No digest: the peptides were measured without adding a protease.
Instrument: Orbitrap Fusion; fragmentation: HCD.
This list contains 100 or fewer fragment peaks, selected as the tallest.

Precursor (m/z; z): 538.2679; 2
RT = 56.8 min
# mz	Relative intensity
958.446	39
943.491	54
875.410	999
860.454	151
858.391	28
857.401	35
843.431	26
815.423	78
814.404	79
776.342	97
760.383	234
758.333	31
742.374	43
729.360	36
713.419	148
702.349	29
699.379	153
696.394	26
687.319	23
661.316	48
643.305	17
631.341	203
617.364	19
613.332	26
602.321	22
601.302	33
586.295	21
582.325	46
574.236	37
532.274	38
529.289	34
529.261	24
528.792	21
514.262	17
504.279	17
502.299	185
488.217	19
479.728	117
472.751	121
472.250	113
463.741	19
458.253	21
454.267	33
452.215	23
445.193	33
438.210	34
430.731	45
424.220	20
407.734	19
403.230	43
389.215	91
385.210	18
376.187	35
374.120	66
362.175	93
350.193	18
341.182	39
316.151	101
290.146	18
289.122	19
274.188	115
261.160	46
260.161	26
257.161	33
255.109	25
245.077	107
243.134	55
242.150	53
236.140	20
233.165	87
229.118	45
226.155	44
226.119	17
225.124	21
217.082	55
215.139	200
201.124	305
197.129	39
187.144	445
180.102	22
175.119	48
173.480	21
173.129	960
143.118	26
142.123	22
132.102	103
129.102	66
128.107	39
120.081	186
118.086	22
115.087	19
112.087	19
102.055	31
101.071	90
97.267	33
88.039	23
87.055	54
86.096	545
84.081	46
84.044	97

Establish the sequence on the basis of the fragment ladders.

The precursor at m/z 538.2679 with charge 2+ has a neutral mass of 1074.521 Da.

y series, C-terminal residue first, counted from water plus a proton (19.018):
y1 118.086: +99.068 = V
y2 274.188: +156.102 = R
y3 389.215: +115.027 = D
y4 502.299: +113.084 = L/I
y5 631.341: +129.042 = E
y6 760.383: +129.042 = E
y7 875.410: +115.027 = D
Delta mass, final y ion to intact peptide (MH+): 200.12 = a gap (could be L/I + S, or T + V, in either order)

b series | from N-terminus | start H+ (1.007):
b2 201.124: +200.117 = a gap (could be L/I + S, or T + V, in either order)
b3 316.151: +115.027 = D
b4 445.193: +129.042 = E
b5 574.236: +129.043 = E
b6 687.319: +113.083 = L/I
b8 958.446: +271.127 = a gap (could be D + R, in either order)
How far from the last b ion to MH+ minus water? 99.07 = V

What the steps support is <gap 200.117>DEELDRV; they leave the rest open. L is written for L/I.

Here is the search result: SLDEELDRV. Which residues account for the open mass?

- SL: calculated 200.116, observed 200.117
Calculated mass 1074.519 Da; observed 1074.521 Da.

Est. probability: 99%
Peak assignments: 875.410 y7; 173.129 a2; 86.096 Imm-L/I; 201.124 b2; 760.383 y6; 631.341 y5; 215.139 internal-EL-CO; 502.299 y4; 479.728 b8 2+; 274.188 y2; 245.077 internal-DE; 316.151 b3; 84.044 Imm-E-H2O; 389.215 y3; 374.120 internal-DEE; 243.134 internal-EL; 217.082 internal-DE-CO; 229.118 internal-LD; 742.374 y6-H2O; 958.446 b8; 574.236 b5; 857.401 y7-H2O; 438.210 y7 2+; 257.161 y2-NH3; 445.193 b4; 102.055 Imm-E; 858.391 y7-NH3; 613.332 y5-H2O; 529.261 prec-H2O 2+; 687.319 b6; 88.039 Imm-D; 118.086 y1; 225.124 internal-EL-H2O; 112.087 Imm-R-NH3; 514.262 internal-ELDR